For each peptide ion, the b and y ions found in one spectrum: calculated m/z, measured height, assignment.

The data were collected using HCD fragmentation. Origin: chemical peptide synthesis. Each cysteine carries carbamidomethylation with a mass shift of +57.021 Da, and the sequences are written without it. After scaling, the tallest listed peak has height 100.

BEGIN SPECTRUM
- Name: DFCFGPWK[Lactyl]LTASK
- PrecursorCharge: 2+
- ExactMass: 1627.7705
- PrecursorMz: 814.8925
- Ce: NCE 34
 ProductMz     I(rel) Annotation
================================
    147.11         48         y1
    234.14         16         y2
    263.10         20         b2
    305.18         11         y3
    406.23         21         y4
    519.31         23         y5
   1002.56        100         y8
   1059.58         51         y9
   1206.65         16        y10
END SPECTRUM

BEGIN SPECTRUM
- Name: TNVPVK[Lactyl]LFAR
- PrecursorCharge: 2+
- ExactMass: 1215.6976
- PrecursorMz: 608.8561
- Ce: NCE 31
 ProductMz     I(rel) Annotation
================================
    175.12         12         y1
    216.10        100         b2
    246.16          2         y2
    315.17          8         b3
    353.72          1     y5(2+)
    393.22          6         y3
    412.22          1         b4
    451.78         27     y7(2+)
    486.28          1     b8(2+)
    501.31          3     y8(2+)
    506.31          5         y4
    511.29          1         b5
    521.80          1     b9(2+)
    706.42          9         y5
    711.40          1         b6
    805.49          6         y6
    902.55         88         y7
   1001.61          9         y8
END SPECTRUM

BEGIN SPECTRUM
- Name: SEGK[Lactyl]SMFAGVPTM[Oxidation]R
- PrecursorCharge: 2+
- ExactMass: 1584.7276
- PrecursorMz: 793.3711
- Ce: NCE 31
 ProductMz     I(rel) Annotation
================================
    175.12         22         y1
    217.08         22         b2
    274.10          6         b3
    322.15          3         y2
    420.18          2     b7(2+)
    423.20          2         y3
    474.22         19         b4
    484.21          2     b9(2+)
    520.25        100         y4
    561.25          7         b5
    619.32          6         y5
    656.82          1    y11(2+)
    676.34         37         y6
    692.29          5         b6
    747.38         38         y7
    839.36          1         b7
    894.45         30         y8
    910.40          1         b8
    967.42          2         b9
   1025.49         20         y9
   1066.49          2        b10
   1112.52         35        y10
   1312.64          1        y11
   1369.66          2        y12
END SPECTRUM

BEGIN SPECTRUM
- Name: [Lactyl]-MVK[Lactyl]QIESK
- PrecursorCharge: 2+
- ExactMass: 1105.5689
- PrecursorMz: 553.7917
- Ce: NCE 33
 ProductMz     I(rel) Annotation
================================
    147.11         48         y1
    204.07         24         b1
    234.14         50         y2
    303.14         17         b2
    363.19         32         y3
    402.73         14     y6(2+)
    452.26         12     y7(2+)
    476.27         36         y4
    503.25         12         b3
    604.33         62         y5
    804.45        100         y6
    903.51         59         y7
END SPECTRUM

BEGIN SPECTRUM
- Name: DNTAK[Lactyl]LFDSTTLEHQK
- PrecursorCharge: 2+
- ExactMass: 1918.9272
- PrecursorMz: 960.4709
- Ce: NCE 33
 ProductMz     I(rel) Annotation
================================
    147.11          4         y1
    230.08         29         b2
    275.17         11         y2
    331.12         36         b3
    402.16         20         b4
    412.23         53         y3
    541.27         24         y4
    602.28         27         b5
    603.29          3    y10(2+)
    654.36         11         y5
    715.36          7         b6
    755.40         14         y6
    759.89          5    y12(2+)
    795.41          3    y13(2+)
    856.45         10         y7
    862.43          2         b7
    943.48         40         y8
   1058.51         50         y9
   1205.58        100        y10
   1318.66         84        y11
   1518.78         32        y12
   1589.82         11        y13
END SPECTRUM

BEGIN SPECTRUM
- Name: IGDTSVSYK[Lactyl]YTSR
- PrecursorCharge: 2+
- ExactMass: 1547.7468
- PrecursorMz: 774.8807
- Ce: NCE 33
 ProductMz     I(rel) Annotation
================================
    171.11         13         b2
    175.12         17         y1
    262.15         10         y2
    286.14         27         b3
    363.20         17         y3
    387.19          9         b4
    474.22          4         b5
    526.26         28         y4
    538.27          1     y8(2+)
    573.29          3         b6
    660.32          1         b7
    689.83          1    y11(2+)
    726.38         27         y5
    889.44         24         y6
    976.47        100         y7
   1075.54         26         y8
   1162.57         22         y9
   1186.56          2        b10
   1263.62          6        y10
   1378.65          2        y11
   1435.67          5        y12
END SPECTRUM

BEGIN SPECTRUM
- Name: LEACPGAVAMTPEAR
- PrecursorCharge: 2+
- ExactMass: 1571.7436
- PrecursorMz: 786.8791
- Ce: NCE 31
 ProductMz     I(rel) Annotation
================================
    175.12         28         y1
    243.13         65         b2
    246.16         16         y2
    314.17         48         b3
    472.25         18         y4
    473.24          2     y9(2+)
    474.20         13         b4
    550.28         12    y11(2+)
    571.25         12         b5
    573.30         13         y5
    630.30          9    y12(2+)
    699.31          7         b7
    704.34         20         y6
    775.38         66         y7
    798.38          2         b8
    869.42          1         b9
    874.45         27         y8
    945.48         11         y9
   1002.50         18        y10
   1099.56        100        y11
   1259.59          3        y12
   1327.60         13        b13
   1330.62          5        y13
END SPECTRUM

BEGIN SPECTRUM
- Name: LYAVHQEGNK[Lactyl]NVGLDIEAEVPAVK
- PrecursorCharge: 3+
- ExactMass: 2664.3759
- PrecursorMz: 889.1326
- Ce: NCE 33
 ProductMz     I(rel) Annotation
================================
    147.11         13         y1
    246.18          9         y2
    277.15         20         b2
    317.22          4         y3
    348.19         13         b3
    357.21          7     y7(2+)
    414.27        100         y4
    447.26          3         b4
    513.34         16         y5
    584.32          8         b5
    606.80         15    b10(2+)
    642.38         12         y6
    663.83         13    b11(2+)
    712.38          8         b6
    713.36         12    b12(2+)
    713.42         20         y7
    741.87          2    b13(2+)
    841.42         13         b7
    842.46         27         y8
    898.44          5         b8
    955.55         15         y9
   1012.48         17         b9
   1070.57         26        y10
   1183.66          7        y11
   1212.60         14        b10
   1240.68         33        y12
   1326.64         15        b11
   1339.75          3        y13
   1425.71          8        b12
   1453.79          2        y14
   1482.73          4        b13
END SPECTRUM

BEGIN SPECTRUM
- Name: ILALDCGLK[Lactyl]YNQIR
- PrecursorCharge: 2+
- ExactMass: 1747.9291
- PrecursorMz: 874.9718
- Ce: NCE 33
 ProductMz     I(rel) Annotation
================================
    175.12         20         y1
    227.18        100         b2
    288.20         11         y2
    298.21         70         b3
    411.30          3         b4
    416.26         12         y3
    526.32          3         b5
    530.30         31         y4
    693.37         64         y5
    893.48         75         y6
   1006.57         21         y7
   1063.59         66         y8
   1333.68          1        b11
END SPECTRUM

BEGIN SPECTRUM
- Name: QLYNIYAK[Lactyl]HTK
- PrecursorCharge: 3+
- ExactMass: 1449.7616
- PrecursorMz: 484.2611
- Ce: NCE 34
 ProductMz     I(rel) Annotation
================================
    147.11         34         y1
    242.15         16         b2
    248.16         19         y2
    328.69          6     y5(2+)
    385.22         53         y3
    405.21          5         b3
    410.22         24     y6(2+)
    466.76          7     y7(2+)
    519.26          6         b4
    585.34         37         y4
    656.37        100         y5
    819.44         95         y6
    932.52         13         y7
END SPECTRUM

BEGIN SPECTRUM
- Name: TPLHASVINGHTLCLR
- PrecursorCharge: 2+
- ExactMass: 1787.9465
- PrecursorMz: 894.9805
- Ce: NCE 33
 ProductMz     I(rel) Annotation
================================
    175.12         26         y1
    199.11         18         b2
    288.20          6         y2
    312.19          7         b3
    448.23          6         y3
    449.25         25         b4
    520.29         18         b5
    607.32         14         b6
    662.37         14         y5
    706.39          6         b7
    739.39         60    y13(2+)
    795.93          9    y14(2+)
    799.42          8         y6
    844.46         12    y15(2+)
    856.45         27         y7
    970.49         47         y8
   1083.57         70         y9
   1182.64         25        y10
   1269.67        100        y11
   1340.71         98        y12
   1341.73         61        b13
   1477.77         29        y13
   1590.85         11        y14
END SPECTRUM

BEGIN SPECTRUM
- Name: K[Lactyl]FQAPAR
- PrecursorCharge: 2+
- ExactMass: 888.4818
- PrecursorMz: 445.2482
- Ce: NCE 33
 ProductMz     I(rel) Annotation
================================
    175.12         23         y1
    246.16          2         y2
    343.21         34         y3
    348.19         14         b2
    414.25         51         y4
    476.25         10         b3
    542.30        100         y5
    547.29          2         b4
    689.37         72         y6
END SPECTRUM

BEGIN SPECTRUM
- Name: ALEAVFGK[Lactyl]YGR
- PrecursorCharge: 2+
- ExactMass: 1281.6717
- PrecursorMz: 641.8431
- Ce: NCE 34
 ProductMz     I(rel) Annotation
================================
    175.12         11         y1
    185.13         43         b2
    232.14          5         y2
    314.17         23         b3
    385.21         20         b4
    395.20          8         y3
    400.21          4     y6(2+)
    484.28          3         b5
    595.32          5         y4
    652.34         55         y5
    799.41        100         y6
    898.48         40         y7
    969.52         40         y8
   1098.56         33         y9
END SPECTRUM

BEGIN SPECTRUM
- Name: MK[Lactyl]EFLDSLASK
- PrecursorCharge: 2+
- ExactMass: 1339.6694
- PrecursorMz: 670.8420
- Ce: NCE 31
 ProductMz     I(rel) Annotation
================================
    147.11         71         y1
    234.14         55         y2
    253.15          5     y5(2+)
    305.18         33         y3
    332.16         43         b2
    418.27          8         y4
    461.21         32         b3
    505.30         42         y5
    597.79          7    b10(2+)
    605.32         43    y10(2+)
    620.33         62         y6
    733.41         29         y7
    836.39         12         b6
    880.48         51         y8
   1009.52        100         y9
   1209.64         12        y10
END SPECTRUM